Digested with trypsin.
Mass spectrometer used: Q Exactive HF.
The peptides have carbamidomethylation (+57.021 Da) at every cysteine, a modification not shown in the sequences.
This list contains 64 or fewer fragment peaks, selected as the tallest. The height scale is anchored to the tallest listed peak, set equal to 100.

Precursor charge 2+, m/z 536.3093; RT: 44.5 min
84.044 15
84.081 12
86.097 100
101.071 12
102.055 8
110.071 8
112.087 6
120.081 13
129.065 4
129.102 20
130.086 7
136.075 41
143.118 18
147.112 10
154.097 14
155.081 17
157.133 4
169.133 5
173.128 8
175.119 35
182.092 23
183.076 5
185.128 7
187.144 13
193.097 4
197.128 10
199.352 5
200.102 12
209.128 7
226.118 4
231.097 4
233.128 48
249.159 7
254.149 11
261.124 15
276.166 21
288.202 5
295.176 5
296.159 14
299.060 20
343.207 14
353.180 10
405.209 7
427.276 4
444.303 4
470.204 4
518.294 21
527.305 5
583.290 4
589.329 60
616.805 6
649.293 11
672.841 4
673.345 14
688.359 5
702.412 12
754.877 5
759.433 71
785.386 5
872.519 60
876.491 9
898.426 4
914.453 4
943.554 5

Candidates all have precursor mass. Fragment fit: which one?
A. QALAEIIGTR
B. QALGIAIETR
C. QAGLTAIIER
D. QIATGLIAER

Answer: B
Matching b and y ions: 6 for A, 10 for B, 5 for C and 3 for D.

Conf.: very strong
Fragment assignments:
84.044  imm. E-H2O
86.097  imm. L/I
101.071  a1
102.055  imm. E
112.087  imm. R-NH3
157.133  int. AL-CO
175.119  y1
182.092  b2-H2O
183.076  b2-NH3
185.128  int. AL
200.102  b2
231.097  int. ET
276.166  y2
295.176  b3-H2O
296.159  b3-NH3
353.180  b4-NH3
405.209  y3
518.294  y4
527.305  precursor-H2O++
589.329  y5
702.412  y6
759.433  y7
872.519  y8
943.554  y9